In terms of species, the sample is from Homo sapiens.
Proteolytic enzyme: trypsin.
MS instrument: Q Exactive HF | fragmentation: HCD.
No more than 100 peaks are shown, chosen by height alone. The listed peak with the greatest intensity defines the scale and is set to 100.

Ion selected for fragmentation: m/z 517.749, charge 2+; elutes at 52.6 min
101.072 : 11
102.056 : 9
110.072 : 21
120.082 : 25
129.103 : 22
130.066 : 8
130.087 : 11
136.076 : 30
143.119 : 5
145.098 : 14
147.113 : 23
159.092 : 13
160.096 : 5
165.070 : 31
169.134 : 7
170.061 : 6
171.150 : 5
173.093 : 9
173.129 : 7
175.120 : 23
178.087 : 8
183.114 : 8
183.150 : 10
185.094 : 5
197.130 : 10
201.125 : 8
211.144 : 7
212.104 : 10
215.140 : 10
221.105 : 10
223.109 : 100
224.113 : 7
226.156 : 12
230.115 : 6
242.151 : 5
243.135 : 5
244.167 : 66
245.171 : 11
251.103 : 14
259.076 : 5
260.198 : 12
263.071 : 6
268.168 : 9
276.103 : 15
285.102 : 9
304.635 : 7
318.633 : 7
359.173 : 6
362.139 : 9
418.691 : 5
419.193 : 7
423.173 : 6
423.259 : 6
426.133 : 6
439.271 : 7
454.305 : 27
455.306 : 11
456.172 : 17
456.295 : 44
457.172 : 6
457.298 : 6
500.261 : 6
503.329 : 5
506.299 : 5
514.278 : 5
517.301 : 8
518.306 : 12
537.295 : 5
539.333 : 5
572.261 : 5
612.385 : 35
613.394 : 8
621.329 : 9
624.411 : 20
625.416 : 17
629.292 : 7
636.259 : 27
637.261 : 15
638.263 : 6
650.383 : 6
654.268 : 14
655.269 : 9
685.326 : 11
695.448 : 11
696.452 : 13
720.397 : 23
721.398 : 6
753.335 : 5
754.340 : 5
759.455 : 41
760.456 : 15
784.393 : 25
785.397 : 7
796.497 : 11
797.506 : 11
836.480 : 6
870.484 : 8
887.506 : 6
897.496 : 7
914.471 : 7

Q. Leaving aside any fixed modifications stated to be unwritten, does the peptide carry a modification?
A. Yes (oxidation on M5).

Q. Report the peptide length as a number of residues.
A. Its length is 8 residues.

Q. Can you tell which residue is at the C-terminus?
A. K (lysine).

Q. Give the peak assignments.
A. y1 +K 147.11, y2 +L 260.20, y3 +Y 423.26, y5 +DM(ox) 685.33, y6 +V 784.39, b2 +SY 251.10, y1-18 129.10, y1-17 130.09, y4-64 506.30, y5-64 621.33, y6-64 720.40, a2 223.11, Imm-Y 136.08, a2 isotope 224.11, y6-64 isotope 721.40, y6 isotope 785.40

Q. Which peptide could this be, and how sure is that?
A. {"SYVDM(ox)YLK": "almost certain"}
Likely interfering peptide: M(ox)QFGVPLAR (2+, m/z 517.78): y1 175.12, b2 276.10, b3 423.17, y4 456.30, y6 612.39, y7 759.46